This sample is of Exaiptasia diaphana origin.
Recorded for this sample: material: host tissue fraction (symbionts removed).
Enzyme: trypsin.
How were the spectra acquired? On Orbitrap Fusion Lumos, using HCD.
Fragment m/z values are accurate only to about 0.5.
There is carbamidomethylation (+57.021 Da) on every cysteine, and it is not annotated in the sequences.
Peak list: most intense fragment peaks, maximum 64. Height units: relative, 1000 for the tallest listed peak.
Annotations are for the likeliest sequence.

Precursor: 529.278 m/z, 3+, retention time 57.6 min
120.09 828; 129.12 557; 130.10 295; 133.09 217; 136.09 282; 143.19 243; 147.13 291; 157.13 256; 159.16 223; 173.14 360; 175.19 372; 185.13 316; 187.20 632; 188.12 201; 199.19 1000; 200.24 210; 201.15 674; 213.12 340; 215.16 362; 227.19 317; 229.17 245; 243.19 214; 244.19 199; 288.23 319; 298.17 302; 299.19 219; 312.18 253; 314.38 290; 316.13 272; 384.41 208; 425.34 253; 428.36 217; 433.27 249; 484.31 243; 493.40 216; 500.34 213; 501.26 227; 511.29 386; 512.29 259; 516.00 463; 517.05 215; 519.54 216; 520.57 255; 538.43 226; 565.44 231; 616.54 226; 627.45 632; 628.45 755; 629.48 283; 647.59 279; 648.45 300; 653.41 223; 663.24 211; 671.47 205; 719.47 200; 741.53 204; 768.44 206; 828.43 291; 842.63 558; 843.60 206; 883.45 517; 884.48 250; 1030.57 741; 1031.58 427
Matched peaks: Imm-F 120.09, y1-H2O+ 157.13, y1+ 175.19, a2+ 199.19, y3++ 213.12, b2+ 227.19, y2+ 288.23, y3+ 425.34, y7-H2O++ 433.27, y8++ 516.00, y4+ 538.43, y9++ 565.44, y5+ 653.41, y11-H2O++ 671.47, y6+ 768.44, y7+ 883.45, y7+ iso1 884.48, y8+ 1030.57, y8+ iso1 1031.58
Top hit: LIETVFDDDLHLR 0.99
Mods: none; Molecular formula: C71H112N18O23; Monoisotopic mass: 1584.8148 Da; Explained intensity: 35%; Bond coverage: 10 of 12; Protein match: 2-amino-3-carboxymuconate-6-semialdehyde decarboxylase (A0A913XMW4); Position in protein: 306-318; Species: Exaiptasia diaphana; Neutral mass: 1584.812 Da; Residues whose order the peaks leave open: E3-T4